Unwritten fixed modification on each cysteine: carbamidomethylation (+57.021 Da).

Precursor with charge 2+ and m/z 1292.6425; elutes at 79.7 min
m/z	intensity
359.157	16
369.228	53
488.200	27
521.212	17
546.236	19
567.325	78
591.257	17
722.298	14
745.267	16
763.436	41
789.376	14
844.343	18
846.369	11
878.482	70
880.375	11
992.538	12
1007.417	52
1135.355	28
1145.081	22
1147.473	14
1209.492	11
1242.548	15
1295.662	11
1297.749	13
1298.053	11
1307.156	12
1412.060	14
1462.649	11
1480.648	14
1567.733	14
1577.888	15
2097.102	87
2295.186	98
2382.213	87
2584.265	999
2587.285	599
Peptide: DSSPTPCVYAMTGIIIDPVPTPPR
Assignment confidence: probable, 90%
PTMs: only the fixed ones
Elemental formula: C114H182N28O36S2
Explained intensity: 27%
Cleavages seen: 11 of 23
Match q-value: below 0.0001
Taxon: Flavobacterium johnsoniae
Peak labels:
ion	m/z
y3	369.228
b5	488.200
y5	567.325
int PCVYA	591.257
int PCVYAM	722.298
y7	763.436
b8	844.343
y8	878.482
b9	1007.417
b11	1209.492
b14-H2O	1462.649
b14	1480.648
y15	1577.888
y19	2097.102
y21	2295.186
y22	2382.213

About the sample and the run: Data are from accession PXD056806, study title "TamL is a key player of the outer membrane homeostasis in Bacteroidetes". Derived from Flavobacterium johnsoniae. Sample details: medium: CYE medium. Digested with trypsin. The data come from timsTOF Pro.